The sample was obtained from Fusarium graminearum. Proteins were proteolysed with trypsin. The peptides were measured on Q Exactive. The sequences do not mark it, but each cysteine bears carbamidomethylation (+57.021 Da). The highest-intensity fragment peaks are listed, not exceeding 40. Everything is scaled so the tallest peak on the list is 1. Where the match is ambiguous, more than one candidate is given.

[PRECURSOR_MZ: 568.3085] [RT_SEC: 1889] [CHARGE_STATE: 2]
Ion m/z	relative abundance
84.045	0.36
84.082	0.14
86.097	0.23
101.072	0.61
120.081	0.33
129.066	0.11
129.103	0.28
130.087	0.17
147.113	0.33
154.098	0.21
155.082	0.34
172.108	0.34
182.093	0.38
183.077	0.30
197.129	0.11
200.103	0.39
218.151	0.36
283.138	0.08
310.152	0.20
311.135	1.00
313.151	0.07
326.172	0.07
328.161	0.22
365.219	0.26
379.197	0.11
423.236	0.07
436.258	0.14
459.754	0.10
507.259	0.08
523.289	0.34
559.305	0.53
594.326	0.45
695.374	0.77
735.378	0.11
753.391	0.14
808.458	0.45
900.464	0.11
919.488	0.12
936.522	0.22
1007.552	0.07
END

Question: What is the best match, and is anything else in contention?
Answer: QAQLTASAFAK - confident, 99%

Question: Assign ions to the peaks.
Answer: b3-NH3 at 311.135; y7 at 695.374; a1 at 101.072; precursor-H2O 2+ at 559.305; y6 at 594.326; y8 at 808.458; b2 at 200.103; b2-H2O at 182.093; Q-NH3 immonium at 84.045; y2 at 218.151; a2 at 172.108; y5 at 523.289; F immonium at 120.081; y1 at 147.113; b2-NH3 at 183.077; y1-H2O at 129.103; y3 at 365.219; L/I immonium at 86.097; y9 at 936.522; b3 at 328.161; b3-H2O at 310.152; y1-NH3 at 130.087; K-NH3 immonium at 84.082; b8-H2O at 753.391; y4 at 436.258; y9-NH3 at 919.488; b9-H2O at 900.464; y9-H2O 2+ at 459.754; y10 at 1007.552; b4-H2O at 423.236

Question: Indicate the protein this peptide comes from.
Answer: Probable electron transfer flavoprotein subunit beta (MDCFG202_LOCUS369321, A0A9N8WVR3, Gibberella zeae), residues 306 to 316; the same sequence is also encoded elsewhere (other genes: 1).